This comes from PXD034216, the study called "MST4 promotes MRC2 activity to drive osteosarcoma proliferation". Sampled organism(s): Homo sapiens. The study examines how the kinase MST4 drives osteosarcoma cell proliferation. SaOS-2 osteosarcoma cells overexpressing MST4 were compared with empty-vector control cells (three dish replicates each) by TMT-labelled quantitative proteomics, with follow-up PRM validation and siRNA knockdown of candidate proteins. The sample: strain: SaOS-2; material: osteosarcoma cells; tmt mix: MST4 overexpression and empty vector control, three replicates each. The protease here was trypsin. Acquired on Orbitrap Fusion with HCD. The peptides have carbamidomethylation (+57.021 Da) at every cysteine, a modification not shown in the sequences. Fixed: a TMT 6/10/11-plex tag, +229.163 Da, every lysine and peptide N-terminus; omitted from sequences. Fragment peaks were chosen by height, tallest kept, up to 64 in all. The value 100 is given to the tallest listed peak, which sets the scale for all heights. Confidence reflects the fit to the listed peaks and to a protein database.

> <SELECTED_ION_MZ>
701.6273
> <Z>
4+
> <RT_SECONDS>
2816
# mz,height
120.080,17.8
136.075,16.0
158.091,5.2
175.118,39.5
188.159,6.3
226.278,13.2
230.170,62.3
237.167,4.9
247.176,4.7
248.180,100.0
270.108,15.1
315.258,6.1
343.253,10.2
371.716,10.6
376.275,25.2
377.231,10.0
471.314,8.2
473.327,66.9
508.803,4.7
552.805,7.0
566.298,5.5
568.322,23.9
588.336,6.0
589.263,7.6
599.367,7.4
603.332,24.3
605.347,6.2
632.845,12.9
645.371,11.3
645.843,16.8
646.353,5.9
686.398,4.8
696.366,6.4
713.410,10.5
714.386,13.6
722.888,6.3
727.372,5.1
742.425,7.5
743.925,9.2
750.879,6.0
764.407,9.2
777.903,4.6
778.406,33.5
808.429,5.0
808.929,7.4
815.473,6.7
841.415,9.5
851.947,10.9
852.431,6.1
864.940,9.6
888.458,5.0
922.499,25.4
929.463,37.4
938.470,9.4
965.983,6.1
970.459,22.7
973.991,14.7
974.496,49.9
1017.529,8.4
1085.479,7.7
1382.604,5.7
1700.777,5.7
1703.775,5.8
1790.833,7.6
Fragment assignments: {"120.080": "imm(F)", "230.170": "whole tag", "237.167": "y2++", "270.108": "int PGD", "315.258": "a1", "343.253": "b1", "371.716": "y5++", "376.275": "y1", "471.314": "b2", "473.327": "y2", "599.367": "b3", "645.371": "y4", "646.353": "y13+++", "686.398": "b8++", "713.410": "b4", "742.425": "y5", "743.925": "b9++", "778.406": "y17+++", "922.499": "b12++"}
Candidate sequences: {"LQQNPGKFDELDMSPGDPK": "near certain, 99%"}
Modified residues: only the fixed ones; Chemical formula: C115[13C]12H202N27[15N]3O38S; Monoisotopic mass: 2802.4831 Da; Cleavages seen: 12 of 18; Source protein: TBC1 domain family member 10A (TBC1D10A, Q9BXI6); Position in protein: 131-149; Neutral mass: 2802.480 Da